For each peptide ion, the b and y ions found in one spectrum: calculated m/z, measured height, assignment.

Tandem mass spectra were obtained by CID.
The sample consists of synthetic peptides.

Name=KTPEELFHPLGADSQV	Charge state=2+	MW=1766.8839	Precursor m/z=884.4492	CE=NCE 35
# Mass | Relative intensity | annotation
327.203 | 3 | b3
333.177 | 27 | y3
448.204 | 15 | y4
456.245 | 17 | b4
462.233 | 3 | y9^2+
491.753 | 7 | b8^2+
519.241 | 15 | y5
540.280 | 13 | b9^2+
576.262 | 56 | y6
585.288 | 32 | b5
592.309 | 8 | y11^2+
596.822 | 12 | b10^2+
625.332 | 11 | b11^2+
660.851 | 55 | b12^2+
689.346 | 64 | y7
698.372 | 52 | b6
718.364 | 282 | b13^2+
721.352 | 20 | y13^2+
761.880 | 129 | b14^2+
769.878 | 454 | y14^2+
786.399 | 999 | y8
820.402 | 267 | y15^2+
825.910 | 574 | b15^2+
845.440 | 196 | b7
923.458 | 205 | y9
982.499 | 822 | b8
1070.526 | 128 | y10
1079.552 | 20 | b9
1183.611 | 107 | y11
1192.636 | 220 | b10
1249.658 | 50 | b11
1312.653 | 65 | y12
1320.695 | 58 | b12
1435.722 | 91 | b13
1441.696 | 8 | y13
1522.754 | 37 | b14
1538.749 | 238 | y14
1639.796 | 32 | y15
1650.812 | 5 | b15

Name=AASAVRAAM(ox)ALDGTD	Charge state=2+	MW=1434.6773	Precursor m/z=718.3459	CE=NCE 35
# Mass | Relative intensity | annotation
230.114 | 3 | b3
235.092 | 29 | y2
292.114 | 59 | y3
301.151 | 9 | b4
314.182 | 3 | b7^2+
400.219 | 22 | b5
407.141 | 186 | y4
423.219 | 35 | b9^2+
458.737 | 133 | b10^2+
515.279 | 230 | b11^2+
518.740 | 4 | y10^2+
520.225 | 99 | y5
556.320 | 98 | b6
568.274 | 16 | y11^2+
572.793 | 287 | b12^2+
591.262 | 192 | y6
601.303 | 136 | b13^2+
603.793 | 14 | y12^2+
627.357 | 48 | b7
647.309 | 31 | y13^2+
651.827 | 983 | b14^2+
682.827 | 15 | y14^2+
698.394 | 199 | b8
738.297 | 115 | y7
809.335 | 31 | y8
845.430 | 325 | b9
880.372 | 56 | y9
916.467 | 221 | b10
1029.551 | 999 | b11
1036.473 | 60 | y10
1135.541 | 24 | y11
1144.578 | 265 | b12
1201.599 | 77 | b13
1206.578 | 4 | y12
1293.610 | 1 | y13
1364.647 | 1 | y14

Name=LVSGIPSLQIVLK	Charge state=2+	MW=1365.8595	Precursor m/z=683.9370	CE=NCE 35
# Mass | Relative intensity | annotation
213.160 | 13 | b2
260.197 | 7 | y2
300.192 | 9 | b3
357.213 | 41 | b4
357.250 | 41 | y6^2+
359.265 | 7 | y3
400.766 | 1 | y7^2+
449.292 | 56 | y8^2+
470.297 | 371 | b5
472.349 | 11 | y4
505.834 | 3 | y9^2+
534.345 | 2 | y10^2+
567.350 | 7 | b6
577.861 | 56 | y11^2+
600.408 | 21 | y5
627.395 | 13 | y12^2+
654.382 | 11 | b7
713.492 | 12 | y6
767.466 | 14 | b8
800.524 | 13 | y7
895.525 | 14 | b9
897.577 | 999 | y8
1008.609 | 7 | b10
1010.661 | 9 | y9
1067.682 | 25 | y10
1107.677 | 11 | b11
1154.714 | 81 | y11
1220.761 | 7 | b12
1253.783 | 1 | y12

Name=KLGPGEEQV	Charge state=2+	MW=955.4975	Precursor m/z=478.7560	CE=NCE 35
# Mass | Relative intensity | annotation
227.145 | 2 | b5^2+
242.186 | 224 | b2
246.145 | 85 | y2
291.666 | 1 | b6^2+
299.208 | 158 | b3
356.187 | 41 | b7^2+
375.187 | 133 | y3
396.261 | 33 | b4
420.217 | 999 | b8^2+
453.282 | 54 | b5
504.230 | 8 | y4
561.251 | 18 | y5
582.325 | 443 | b6
658.304 | 182 | y6
711.367 | 400 | b7
715.326 | 424 | y7
828.410 | 8 | y8
839.426 | 589 | b8

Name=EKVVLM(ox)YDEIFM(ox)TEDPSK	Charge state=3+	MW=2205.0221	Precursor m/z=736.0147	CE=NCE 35
# Mass | Relative intensity | annotation
223.616 | 4 | y4^2+
234.145 | 48 | y2
258.145 | 36 | b2
285.186 | 11 | b5^2+
288.137 | 8 | y5^2+
331.198 | 768 | y3
357.213 | 51 | b3
412.179 | 112 | y7^2+
440.236 | 54 | b7^2+
446.225 | 423 | y4
456.282 | 140 | b4
485.713 | 833 | y8^2+
542.255 | 136 | y9^2+
562.271 | 232 | b9^2+
569.366 | 250 | b5
575.267 | 463 | y5
606.776 | 85 | y10^2+
618.813 | 380 | b10^2+
664.290 | 134 | y11^2+
676.315 | 917 | y6
692.347 | 381 | b11^2+
716.401 | 269 | b6
745.821 | 36 | y12^2+
765.865 | 321 | b12^2+
816.388 | 278 | b13^2+
819.339 | 199 | y13^2+
823.350 | 806 | y7
875.881 | 289 | y14^2+
879.464 | 69 | b7
880.910 | 219 | b14^2+
925.415 | 11 | y15^2+
938.423 | 972 | b15^2+
970.419 | 999 | y8
974.950 | 88 | y16^2+
986.950 | 26 | b16^2+
994.491 | 84 | b8
1030.466 | 301 | b17^2+
1038.997 | 29 | y17^2+
1083.503 | 91 | y9
1123.534 | 334 | b9
1212.545 | 101 | y10
1236.618 | 472 | b10
1327.572 | 17 | y11
1383.687 | 56 | b11
1490.635 | 12 | y12
1530.722 | 5 | b12

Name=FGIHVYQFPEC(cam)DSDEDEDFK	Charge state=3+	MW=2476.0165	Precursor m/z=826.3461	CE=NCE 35
# Mass | Relative intensity | annotation
294.181 | 56 | y2
318.181 | 4 | b3
327.142 | 3 | y5^2+
359.190 | 8 | b6^2+
391.664 | 7 | y6^2+
409.208 | 33 | y3
423.219 | 18 | b7^2+
455.240 | 23 | b4
492.693 | 5 | y8^2+
496.753 | 64 | b8^2+
538.251 | 22 | y4
545.279 | 34 | b9^2+
550.207 | 17 | y9^2+
554.309 | 45 | b5
609.801 | 72 | b10^2+
630.222 | 83 | y10^2+
653.278 | 64 | y5
689.816 | 75 | b11^2+
694.743 | 9 | y11^2+
717.372 | 50 | b6
743.270 | 999 | y12^2+
747.330 | 120 | b12^2+
782.320 | 102 | y6
790.846 | 79 | b13^2+
816.804 | 394 | y13^2+
845.430 | 201 | b7
848.359 | 46 | b14^2+
880.833 | 39 | y14^2+
897.347 | 105 | y7
912.880 | 35 | b15^2+
962.365 | 62 | y15^2+
970.394 | 50 | b16^2+
984.379 | 163 | y8
992.499 | 660 | b8
1011.899 | 17 | y16^2+
1034.915 | 47 | b17^2+
1092.429 | 137 | b18^2+
1099.406 | 150 | y9
1136.971 | 8 | y18^2+
1165.963 | 101 | b19^2+
1218.594 | 85 | b10
1259.437 | 134 | y10
1378.625 | 10 | b11
1388.479 | 33 | y11
1485.532 | 105 | y12
1493.652 | 3 | b12
1632.601 | 2 | y13

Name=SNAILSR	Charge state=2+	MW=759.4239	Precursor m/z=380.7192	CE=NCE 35
# Mass | Relative intensity | annotation
175.119 | 82 | y1
202.082 | 535 | b2
262.151 | 204 | y2
273.119 | 599 | b3
280.182 | 27 | y5^2+
337.203 | 29 | y6^2+
375.235 | 999 | y3
386.203 | 60 | b4
488.319 | 606 | y4
499.287 | 107 | b5
559.356 | 967 | y5
586.320 | 18 | b6
673.399 | 7 | y6

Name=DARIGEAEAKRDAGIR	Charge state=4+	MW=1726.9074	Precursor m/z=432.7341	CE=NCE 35
# Mass | Relative intensity | annotation
172.090 | 4 | b3^2+
173.116 | 13 | y3^2+
175.119 | 17 | y1
187.071 | 27 | b2
229.801 | 1 | y6^3+
257.143 | 8 | b5^2+
266.148 | 3 | y5^2+
272.500 | 8 | y7^3+
288.203 | 5 | y2
296.179 | 407 | y8^3+
321.664 | 25 | b6^2+
339.193 | 23 | y9^3+
343.172 | 67 | b3
344.198 | 69 | y6^2+
345.224 | 31 | y3
347.849 | 13 | b10^3+
357.182 | 37 | b7^2+
362.872 | 999 | y10^3+
399.883 | 196 | b11^3+
405.886 | 35 | y11^3+
408.246 | 123 | y7^2+
416.262 | 117 | y4
421.704 | 20 | b8^2+
424.893 | 40 | y12^3+
438.225 | 9 | b12^3+
443.764 | 517 | y8^2+
456.257 | 54 | b4
457.222 | 18 | b9^2+
462.588 | 28 | y13^3+
480.911 | 1 | b14^3+
508.286 | 261 | y9^2+
513.278 | 80 | b5
514.622 | 219 | y14^3+
518.606 | 11 | b15^3+
521.270 | 3 | b10^2+
531.289 | 18 | y5
538.301 | 69 | y15^3+
543.804 | 211 | y10^2+
599.320 | 28 | b11^2+
608.326 | 63 | y11^2+
636.836 | 56 | y12^2+
642.321 | 334 | b6
693.378 | 7 | y13^2+
713.358 | 71 | b7
771.429 | 1 | y14^2+
815.485 | 1 | y7
842.400 | 59 | b8
913.437 | 3 | b9

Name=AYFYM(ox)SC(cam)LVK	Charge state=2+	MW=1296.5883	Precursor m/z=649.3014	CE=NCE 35
# Mass | Relative intensity | annotation
235.108 | 107 | b2
246.181 | 56 | y2
359.265 | 36 | y3
377.185 | 3 | y6^2+
382.176 | 125 | b3
458.717 | 21 | y7^2+
519.296 | 82 | y4
532.251 | 999 | y8^2+
545.239 | 46 | b4
606.328 | 246 | y5
692.275 | 103 | b5
753.363 | 209 | y6
779.307 | 40 | b6
916.427 | 464 | y7
939.338 | 30 | b7
1052.422 | 74 | b8
1063.495 | 395 | y8
1151.490 | 297 | b9

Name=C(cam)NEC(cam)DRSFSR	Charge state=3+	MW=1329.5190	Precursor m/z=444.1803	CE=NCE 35
# Mass | Relative intensity | annotation
175.119 | 27 | y1
205.113 | 10 | y3^2+
248.629 | 17 | y4^2+
262.151 | 118 | y2
275.081 | 106 | b2
326.680 | 287 | y5^2+
384.193 | 259 | y6^2+
404.123 | 77 | b3
409.219 | 178 | y3
418.145 | 88 | b6^2+
461.661 | 17 | b7^2+
464.209 | 621 | y7^2+
496.251 | 115 | y4
528.730 | 999 | y8^2+
535.195 | 223 | b8^2+
564.154 | 22 | b4
578.711 | 64 | b9^2+
585.751 | 530 | y9^2+
652.353 | 4 | y5
679.181 | 23 | b5
767.379 | 1 | y6
835.282 | 1 | b6
922.314 | 1 | b7
1170.496 | 1 | y9

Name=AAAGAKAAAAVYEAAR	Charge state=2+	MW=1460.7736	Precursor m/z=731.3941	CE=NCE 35
# Mass | Relative intensity | annotation
214.119 | 4 | b3
246.156 | 9 | y2
271.140 | 68 | b4
317.193 | 51 | y3
342.177 | 151 | b5
342.195 | 151 | b9^2+
377.714 | 2 | b10^2+
427.248 | 7 | b11^2+
446.236 | 38 | y4
470.272 | 129 | b6
508.780 | 8 | b12^2+
541.309 | 282 | b7
560.809 | 178 | y11^2+
573.301 | 9 | b13^2+
596.328 | 34 | y12^2+
608.820 | 5 | b14^2+
609.299 | 161 | y5
612.346 | 162 | b8
624.838 | 107 | y13^2+
644.338 | 3 | b15^2+
660.357 | 222 | y14^2+
683.383 | 98 | b9
695.875 | 51 | y15^2+
708.367 | 180 | y6
754.421 | 49 | b10
779.405 | 315 | y7
850.442 | 445 | y8
853.489 | 88 | b11
921.479 | 706 | y9
992.516 | 999 | y10
1016.552 | 31 | b12
1120.611 | 226 | y11
1145.595 | 45 | b13
1191.648 | 23 | y12
1216.632 | 17 | b14
1248.670 | 26 | y13
1287.669 | 19 | b15
1319.707 | 9 | y14
1390.744 | 1 | y15

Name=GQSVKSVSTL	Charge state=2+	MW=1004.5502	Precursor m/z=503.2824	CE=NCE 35
# Mass | Relative intensity | annotation
186.087 | 314 | b2
233.150 | 207 | y2
273.119 | 109 | b3
294.161 | 1 | b6^2+
317.692 | 2 | y6^2+
320.182 | 223 | y3
372.188 | 167 | b4
387.211 | 4 | b8^2+
437.735 | 255 | b9^2+
474.772 | 20 | y9^2+
500.283 | 1 | b5
506.282 | 11 | y5
587.315 | 40 | b6
634.377 | 423 | y6
686.383 | 460 | b7
733.445 | 311 | y7
773.415 | 285 | b8
820.477 | 999 | y8
874.463 | 279 | b9

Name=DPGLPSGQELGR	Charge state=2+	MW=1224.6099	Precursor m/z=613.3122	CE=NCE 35
# Mass | Relative intensity | annotation
175.119 | 1 | y1
213.087 | 64 | b2
232.140 | 6 | y2
270.108 | 205 | b3
330.177 | 1 | y6^2+
345.224 | 7 | y3
373.693 | 1 | y7^2+
383.193 | 305 | b4
422.220 | 87 | y8^2+
474.267 | 8 | y4
478.762 | 12 | y9^2+
480.245 | 8 | b5
507.272 | 7 | y10^2+
555.799 | 53 | y11^2+
567.277 | 7 | b6
602.326 | 5 | y5
624.299 | 2 | b7
659.347 | 18 | y6
746.379 | 19 | y7
752.357 | 5 | b8
843.432 | 999 | y8
881.400 | 6 | b9
956.516 | 8 | y9
994.484 | 7 | b10
1013.537 | 9 | y10
1051.505 | 2 | b11